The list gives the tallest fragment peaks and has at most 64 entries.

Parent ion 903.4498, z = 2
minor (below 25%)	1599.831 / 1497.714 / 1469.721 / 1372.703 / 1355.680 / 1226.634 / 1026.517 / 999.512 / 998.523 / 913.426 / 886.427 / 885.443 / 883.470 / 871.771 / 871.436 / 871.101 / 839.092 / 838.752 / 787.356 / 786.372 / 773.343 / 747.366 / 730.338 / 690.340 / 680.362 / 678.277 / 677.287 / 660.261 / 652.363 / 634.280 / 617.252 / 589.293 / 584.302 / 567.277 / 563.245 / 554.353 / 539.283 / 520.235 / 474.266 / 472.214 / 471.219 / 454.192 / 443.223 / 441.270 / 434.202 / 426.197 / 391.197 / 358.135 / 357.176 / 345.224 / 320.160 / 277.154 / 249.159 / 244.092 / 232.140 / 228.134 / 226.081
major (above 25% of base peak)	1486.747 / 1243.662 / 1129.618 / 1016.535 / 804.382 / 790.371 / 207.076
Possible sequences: {"[Carbamyl]-YINENLIVNTDELGR": 0.99}
Modified residues: carbamylation on the N-terminus
Formula: C77H124N22O28
Precursor error: -5.8 ppm
Share of listed intensity explained: 81%
Bonds covered: 12 of 14
Protein: T-complex protein 1 subunit alpha (TCP1, P17987)
Location: 131-145
Species: Homo sapiens
Precursor neutral mass: 1804.885 Da
Stretches of unproven order: I7-V8, G14-R15
Peak identities: y9 at 1016.535, y7 at 804.382, b6 at 790.371, y11 at 1243.662, b1 at 207.076, y10 at 1129.618, y13 at 1486.747, internal INEN at 471.219, internal NE at 244.092, b4 at 563.245, y2 at 232.140, internal NEN at 358.135, b6-17 at 773.343, y12 at 1372.703, b2 at 320.160, b7-17 at 886.427, y6 at 690.340, internal INE at 357.176, b5 at 677.287, y4 at 474.266, y3 at 345.224, y5 at 589.293, b3 at 434.202, internal IN at 228.134, y7-17 at 787.356, y13-17 at 1469.721, b7-18 at 885.443, b5-17 at 660.261, y9-17 at 999.512, y11-17 at 1226.634, y7-18 at 786.372, y9-18 at 998.523, internal NE-18 at 226.081, y12-17 at 1355.680, y14 at 1599.831, y8-18^2 at 443.223

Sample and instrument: The sample analysed here came from Homo sapiens. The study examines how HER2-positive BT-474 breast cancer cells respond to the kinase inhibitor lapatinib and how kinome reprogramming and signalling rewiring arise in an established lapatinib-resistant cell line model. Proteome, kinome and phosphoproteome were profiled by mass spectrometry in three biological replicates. Experimental condition: strain: BT-474; material: cultured breast cancer cells; extract: full proteome, hydrophilic strong anion exchange fractionation; fraction: 16. The protease used was trypsin. Fragmentation = HCD.